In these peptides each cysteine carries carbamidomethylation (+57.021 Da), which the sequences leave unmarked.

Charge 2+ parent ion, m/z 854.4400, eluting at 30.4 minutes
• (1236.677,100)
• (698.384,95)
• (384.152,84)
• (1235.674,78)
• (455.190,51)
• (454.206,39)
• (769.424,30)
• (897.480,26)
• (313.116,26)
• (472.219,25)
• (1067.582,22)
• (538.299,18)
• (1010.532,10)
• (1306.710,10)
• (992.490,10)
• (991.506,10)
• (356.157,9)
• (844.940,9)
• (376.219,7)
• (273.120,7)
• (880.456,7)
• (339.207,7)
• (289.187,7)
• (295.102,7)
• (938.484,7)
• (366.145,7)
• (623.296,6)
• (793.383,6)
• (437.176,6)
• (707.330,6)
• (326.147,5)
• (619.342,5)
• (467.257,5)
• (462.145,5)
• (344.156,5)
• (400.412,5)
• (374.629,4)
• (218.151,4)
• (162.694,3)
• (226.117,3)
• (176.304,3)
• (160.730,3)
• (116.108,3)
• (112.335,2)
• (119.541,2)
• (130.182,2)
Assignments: y2 +AK = 218.151, y3 +A = 289.187, y4 +S = 376.219, y7 +PPQ = 698.384, y8 +A = 769.424, y9 +Q = 897.480, y11 +GI = 1067.582, y13 +PA = 1235.674, y14 +A = 1306.710, b3 +QGS = 273.120, b6 +GAA = 472.219, b11 = 938.484, y9-NH3 = 880.456, b4-NH3 = 313.116, b5-NH3 = 384.152, b6-H2O = 454.206, b6-NH3 = 455.190, b10-NH3 = 793.383, b12-H2O = 991.506, b12-NH3 = 992.490, precursor-H2O^2 = 844.940, int(PQ) = 226.117, int(PAGIQA) = 538.299, y13+i = 1236.677
Candidates:
  QGSGAAPAGIQAPPQSAAK isolated at M+1 (strong, 90%)
Modified residues: none; Formula: C72H119N23O25; Share of listed intensity explained: 86%; Protein match: Apoptosis-associated speck-like protein containing a CARD (PYCARD, Q9ULZ3); Position in protein: 91-109; Species: Homo sapiens; Precursor neutral mass: 1706.865 Da (M+1 peak)

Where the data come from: The sample was prepared from Homo sapiens. Peptide fragmentation: HCD.